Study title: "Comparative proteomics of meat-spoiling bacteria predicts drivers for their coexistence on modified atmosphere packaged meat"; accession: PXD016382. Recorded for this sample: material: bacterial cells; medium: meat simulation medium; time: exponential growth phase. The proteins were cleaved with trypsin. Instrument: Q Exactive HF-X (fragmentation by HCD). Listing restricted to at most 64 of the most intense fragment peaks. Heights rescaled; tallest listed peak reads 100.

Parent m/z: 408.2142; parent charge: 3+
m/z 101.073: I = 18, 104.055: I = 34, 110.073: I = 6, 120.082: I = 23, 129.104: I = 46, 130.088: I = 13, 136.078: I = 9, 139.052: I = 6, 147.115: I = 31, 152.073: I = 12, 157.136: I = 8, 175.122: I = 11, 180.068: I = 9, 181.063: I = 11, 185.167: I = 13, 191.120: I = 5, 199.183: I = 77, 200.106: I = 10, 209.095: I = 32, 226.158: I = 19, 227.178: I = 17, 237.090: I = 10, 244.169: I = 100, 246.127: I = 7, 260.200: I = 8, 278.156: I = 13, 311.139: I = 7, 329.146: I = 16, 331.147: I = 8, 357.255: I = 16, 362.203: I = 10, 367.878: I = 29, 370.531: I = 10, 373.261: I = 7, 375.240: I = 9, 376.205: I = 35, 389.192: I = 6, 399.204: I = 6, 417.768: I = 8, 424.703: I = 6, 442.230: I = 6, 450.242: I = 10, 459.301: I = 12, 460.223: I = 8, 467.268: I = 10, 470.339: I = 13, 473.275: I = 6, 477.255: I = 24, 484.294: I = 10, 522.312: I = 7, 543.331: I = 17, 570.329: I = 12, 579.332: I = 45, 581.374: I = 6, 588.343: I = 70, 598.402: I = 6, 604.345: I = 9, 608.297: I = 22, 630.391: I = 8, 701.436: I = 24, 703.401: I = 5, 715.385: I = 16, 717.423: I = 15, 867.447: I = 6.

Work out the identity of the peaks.
147.115 is y1+, 278.156 is y2+, 477.255 is y4+, 608.297 is y5+, 484.294 is b4+, 129.104 is y1-H2O+, 130.088 is y1-NH3+, 389.192 is y3-NH3+, 460.223 is y4-NH3+, 467.268 is b4-NH3+, 101.073 is immonium Q, 104.055 is immonium M

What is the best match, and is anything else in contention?
KLNQMMAQMK
Confidence: 99%

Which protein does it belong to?
UPF0154 protein KIJ07_06530 (KIJ07_06530, A0ABS7V558, Leuconostoc gelidum), residues 61 to 70; number of other genes with the same peptide: 1.

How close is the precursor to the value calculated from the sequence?
The calculated value is m/z 408.2083, and the resulting error is +14.3 ppm.

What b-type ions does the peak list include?
b4.

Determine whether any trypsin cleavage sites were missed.
1 missed, following K1.